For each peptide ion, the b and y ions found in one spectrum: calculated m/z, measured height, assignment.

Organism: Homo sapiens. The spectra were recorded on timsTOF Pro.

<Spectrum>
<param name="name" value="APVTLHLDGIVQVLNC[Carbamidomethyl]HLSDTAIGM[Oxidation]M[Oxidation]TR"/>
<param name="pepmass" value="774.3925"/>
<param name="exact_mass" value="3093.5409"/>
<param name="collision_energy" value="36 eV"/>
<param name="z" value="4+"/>
<mz>509.2900 619.3562 622.8535 627.2589 682.8185 740.3430 811.3801 847.4672 912.4277 1017.5728 1027.4547 1116.6411</mz>
<i>100 79 84 81 69 63 55 82 49 52 58 87</i>
<assignment>"b_10^2" "b_6" "b_12^2" "y_5" "y_12^2" "y_6" "y_7" "b_8" "y_8" "b_10" "y_9" "b_11"</assignment>
</Spectrum>

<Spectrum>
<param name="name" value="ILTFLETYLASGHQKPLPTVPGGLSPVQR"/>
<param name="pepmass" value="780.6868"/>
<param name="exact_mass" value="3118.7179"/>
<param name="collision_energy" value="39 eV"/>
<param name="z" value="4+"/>
<mz>227.1754 328.2231 455.7589 475.2915 499.2987 586.3307 588.3755 699.4148 756.4363 813.4577 910.5105 934.5287 981.5292 1013.5632 1110.6266 1151.6370 1202.1608 1267.7045</mz>
<i>70 36 100 65 58 68 20 44 39 42 90 82 18 47 43 45 26 40</i>
<assignment>"b_2" "b_3" "y_9^2" "b_4" "y_4" "y_5" "b_5" "y_6" "y_7" "y_8" "y_9" "y_18^2" "b_8" "y_20^2" "y_11" "y_22^2" "y_23^2" "b_24^2"</assignment>
</Spectrum>

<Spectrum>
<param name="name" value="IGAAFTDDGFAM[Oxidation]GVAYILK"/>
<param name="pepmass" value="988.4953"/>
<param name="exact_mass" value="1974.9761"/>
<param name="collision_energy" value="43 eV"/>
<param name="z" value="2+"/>
<mz>260.1969 313.1870 373.2809 460.2554 536.3442 561.3031 607.3813 676.3301 763.4713 791.3570 848.3785 910.5067 981.5438 1066.4840 1128.6122 1185.6337 1213.5194 1415.6875 1440.6464 1516.7352 1663.8036</mz>
<i>71 90 53 69 53 36 58 33 51 13 49 100 62 44 44 43 58 43 76 46 33</i>
<assignment>"y_2" "b_4" "y_3" "b_5" "y_4" "b_6" "y_5" "b_7" "y_7" "b_8" "b_9" "y_8" "y_9" "b_11" "y_10" "y_11" "b_12" "y_13" "b_15" "y_14" "y_15"</assignment>
</Spectrum>

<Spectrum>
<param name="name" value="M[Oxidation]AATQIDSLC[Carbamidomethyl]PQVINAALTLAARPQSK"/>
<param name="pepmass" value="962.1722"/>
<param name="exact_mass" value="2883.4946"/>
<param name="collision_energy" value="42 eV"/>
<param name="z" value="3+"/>
<mz>219.0798 290.1169 391.1646 459.2562 519.2231 542.8273 578.3458 615.3573 632.3073 670.8859 686.3944 727.4279 747.3342 757.4315 834.3662 870.5156 889.5178 947.4503 969.5331 971.5632 1026.0752 1069.5912 1084.6473 1107.4810 1127.1046 1155.6844 1183.6466 1213.6301 1226.7216 1247.6759 1298.1998 1333.7184 1340.7645 1453.8485 1552.9170</mz>
<i>37 100 16 63 60 13 51 25 27 18 49 8 6 13 17 12 24 20 50 25 40 13 20 12 38 46 49 15 12 18 26 27 12 34 12</i>
<assignment>"b_2" "b_3" "b_4" "y_4" "b_5" "y_10^2" "y_11^2" "y_5" "b_6" "y_13^2" "y_6" "y_14^2" "b_7" "y_7" "b_8" "y_8" "y_17^2" "b_9" "y_18^2" "y_9" "y_19^2" "y_20^2" "y_10" "b_10" "y_21^2" "y_11" "y_22^2" "b_23^2" "y_12" "y_23^2" "y_24^2" "y_25^2" "y_13" "y_14" "y_15"</assignment>
</Spectrum>

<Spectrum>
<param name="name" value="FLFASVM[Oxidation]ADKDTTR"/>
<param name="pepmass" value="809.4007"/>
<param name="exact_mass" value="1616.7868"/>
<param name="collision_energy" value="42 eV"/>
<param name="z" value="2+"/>
<mz>261.1598 276.1666 377.2143 408.2282 479.2653 492.2412 566.2973 620.3362 665.3657 735.3632 806.4003 812.4011 883.4382 953.4357 1052.5040 1126.5602 1139.5361 1210.5732 1357.6416 1443.6825</mz>
<i>67 72 100 32 31 11 41 21 5 41 65 60 18 46 24 25 27 22 13 27</i>
<assignment>"b_2" "y_2" "y_3" "b_3" "b_4" "y_4" "b_5" "y_5" "b_6" "y_6" "y_7" "b_7" "b_8" "y_8" "y_9" "b_10" "y_10" "y_11" "y_12" "b_13"</assignment>
</Spectrum>

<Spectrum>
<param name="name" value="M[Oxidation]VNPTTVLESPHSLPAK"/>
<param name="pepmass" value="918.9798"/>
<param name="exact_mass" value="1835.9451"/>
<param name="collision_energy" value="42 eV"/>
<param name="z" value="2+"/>
<mz>247.1111 315.2027 361.1540 428.2867 559.2545 652.3777 660.3021 749.4304 759.3705 836.4625 965.5051 1078.5891 1476.8057</mz>
<i>87 54 92 96 59 13 18 100 28 34 36 41 47</i>
<assignment>"b_2" "y_3" "b_3" "y_4" "b_5" "y_6" "b_6" "y_7" "b_7" "y_8" "y_9" "y_10" "y_14"</assignment>
</Spectrum>

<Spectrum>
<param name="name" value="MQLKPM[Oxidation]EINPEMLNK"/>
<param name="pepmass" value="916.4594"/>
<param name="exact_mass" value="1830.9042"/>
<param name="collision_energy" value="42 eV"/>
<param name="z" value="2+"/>
<mz>260.1064 261.1557 373.1904 374.2398 501.2854 505.2803 598.3381 634.3229 731.3756 745.3735 845.4186 874.4161 987.5002 1087.5452 1101.5431 1327.6384 1331.6334 1572.8124</mz>
<i>98 36 75 56 29 46 39 31 100 36 70 29 39 8 39 30 50 11</i>
<assignment>"b_2" "y_2" "b_3" "y_3" "b_4" "y_4" "b_5" "y_5" "y_6" "b_6" "y_7" "b_7" "b_8" "y_9" "b_9" "b_11" "y_11" "y_13"</assignment>
</Spectrum>

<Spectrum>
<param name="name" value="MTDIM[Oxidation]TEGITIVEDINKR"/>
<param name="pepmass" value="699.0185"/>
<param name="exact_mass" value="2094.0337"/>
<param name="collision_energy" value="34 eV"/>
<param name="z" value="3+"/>
<mz>323.1876 348.1224 530.3409 645.3679 744.4069 774.4105 817.9246 838.3321 873.4789 874.4666 895.3536 982.5039 986.5629 1008.4376 1087.6106 1257.7162</mz>
<i>100 48 56 57 56 98 71 60 14 10 53 35 33 60 39 53</i>
<assignment>"y_5^2" "b_3" "y_4" "y_5" "y_13^2" "y_6" "y_14^2" "b_7" "y_7" "y_15^2" "b_8" "y_17^2" "y_8" "b_9" "y_9" "y_11"</assignment>
</Spectrum>

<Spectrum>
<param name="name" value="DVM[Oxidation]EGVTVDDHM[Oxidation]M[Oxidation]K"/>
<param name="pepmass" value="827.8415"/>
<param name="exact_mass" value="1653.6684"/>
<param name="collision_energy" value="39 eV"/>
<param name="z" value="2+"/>
<mz>215.1026 294.1482 362.1380 441.1836 491.1806 548.2021 578.2425 647.2705 693.2695 748.3182 808.2964 847.3866 907.3648 1008.4125 1107.4810 1164.5023 1214.4994 1293.5449 1361.5348</mz>
<i>19 41 68 26 20 64 70 62 20 30 40 20 29 100 22 26 5 12 18</i>
<assignment>"b_2" "y_2" "b_3" "y_3" "b_4" "b_5" "y_4" "b_6" "y_5" "b_7" "y_6" "b_8" "y_7" "y_8" "y_9" "y_10" "b_11" "y_11" "b_12"</assignment>
</Spectrum>

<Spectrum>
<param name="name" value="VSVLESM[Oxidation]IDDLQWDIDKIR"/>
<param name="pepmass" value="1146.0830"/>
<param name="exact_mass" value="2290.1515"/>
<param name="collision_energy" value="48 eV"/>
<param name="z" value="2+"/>
<mz>399.2602 416.2980 528.3028 531.3250 644.4090 759.4359 1073.5739 1105.5082 1186.6578 1218.5923 1346.6508</mz>
<i>100 59 76 48 94 90 78 57 44 66 28</i>
<assignment>"b_4" "y_3" "b_5" "y_4" "y_5" "y_6" "y_8" "b_10" "y_9" "b_11" "b_12"</assignment>
</Spectrum>

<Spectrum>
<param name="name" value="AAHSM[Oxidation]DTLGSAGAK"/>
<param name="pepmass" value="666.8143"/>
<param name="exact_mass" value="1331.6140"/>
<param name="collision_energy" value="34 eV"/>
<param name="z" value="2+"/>
<mz>218.1499 280.1404 367.1725 490.2620 603.3461 819.4207</mz>
<i>100 94 66 75 55 65</i>
<assignment>"y_2" "b_3" "b_4" "y_6" "y_7" "y_9"</assignment>
</Spectrum>